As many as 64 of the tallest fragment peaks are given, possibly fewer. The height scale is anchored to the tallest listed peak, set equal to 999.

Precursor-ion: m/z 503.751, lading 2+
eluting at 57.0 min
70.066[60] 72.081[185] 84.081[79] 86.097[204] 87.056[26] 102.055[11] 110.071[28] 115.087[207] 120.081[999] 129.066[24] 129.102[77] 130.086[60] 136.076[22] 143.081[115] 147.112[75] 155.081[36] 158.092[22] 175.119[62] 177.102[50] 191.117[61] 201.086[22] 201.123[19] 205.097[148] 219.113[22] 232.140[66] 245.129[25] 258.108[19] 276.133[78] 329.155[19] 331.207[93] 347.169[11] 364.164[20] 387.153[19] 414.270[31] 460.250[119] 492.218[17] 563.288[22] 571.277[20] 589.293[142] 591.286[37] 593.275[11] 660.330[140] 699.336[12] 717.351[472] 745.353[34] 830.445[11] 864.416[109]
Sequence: AAFGAEEVGR 99%
Modifications: none
Calculated monoisotopic mass: 1005.4880 Da
Bonds covered: 8 of 9
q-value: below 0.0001
Assigned peaks: 175.119 is y1+ +R; 232.140 is y2+ +G; 331.207 is y3+ +V; 460.250 is y4+ +E; 589.293 is y5+ +E; 660.330 is y6+ +A; 717.351 is y7+ +G; 864.416 is y8+ +F; 143.081 is b2+ +AA; 347.169 is b4+ +FG; 158.092 is y1-NH3+; 571.277 is y5-H2O+; 699.336 is y7-H2O+; 115.087 is a2+; 129.066 is internal GA; 177.102 is internal FG-CO; 191.117 is internal AF-CO; 201.086 is internal AE; 205.097 is internal FG; 219.113 is internal AF; 258.108 is internal GAE; 276.133 is internal AFG; 387.153 is internal GAEE; 72.081 is imm V; 102.055 is imm E; 120.081 is imm F

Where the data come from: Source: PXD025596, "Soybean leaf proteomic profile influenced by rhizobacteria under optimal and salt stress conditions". The sample derives from Glycine max. Recorded for this sample: material: leaf; setting: growth chamber, vermiculite; time: 28 days after planting. Proteolytic enzyme: trypsin. The instrument was Q Exactive HF.